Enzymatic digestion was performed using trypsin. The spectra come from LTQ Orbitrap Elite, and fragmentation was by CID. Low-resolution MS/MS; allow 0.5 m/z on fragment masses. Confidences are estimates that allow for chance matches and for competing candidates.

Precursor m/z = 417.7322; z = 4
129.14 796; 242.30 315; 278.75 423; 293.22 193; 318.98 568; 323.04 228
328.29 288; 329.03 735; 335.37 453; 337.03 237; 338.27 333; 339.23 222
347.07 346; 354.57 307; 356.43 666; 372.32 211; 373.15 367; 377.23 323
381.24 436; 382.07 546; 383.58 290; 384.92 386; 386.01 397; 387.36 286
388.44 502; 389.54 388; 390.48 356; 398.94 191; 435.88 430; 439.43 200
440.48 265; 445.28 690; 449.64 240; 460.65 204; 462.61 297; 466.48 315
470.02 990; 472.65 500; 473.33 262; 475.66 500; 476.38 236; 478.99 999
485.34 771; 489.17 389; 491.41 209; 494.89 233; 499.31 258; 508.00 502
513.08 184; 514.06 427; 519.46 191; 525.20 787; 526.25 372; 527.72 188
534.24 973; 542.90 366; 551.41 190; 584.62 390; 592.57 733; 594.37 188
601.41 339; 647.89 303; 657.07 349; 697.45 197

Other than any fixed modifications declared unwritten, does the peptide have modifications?
No, nothing to report.

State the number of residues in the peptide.
Residues: 15.

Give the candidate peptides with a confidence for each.
#1 GGKIEVQLKNEHTSK, 99%

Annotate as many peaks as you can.
335.37 is y3 | 356.43 is b4 | 472.65 is y4 | 476.38 is y12+++ | 478.99 is y8++ | 485.34 is b5 | 542.90 is y9++ | 584.62 is b6 | 592.57 is y10++ | 601.41 is y5 | 657.07 is y11++ | 697.45 is y6-H2O

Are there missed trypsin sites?
Cleavage did not occur after K3 and K9; the total is 2.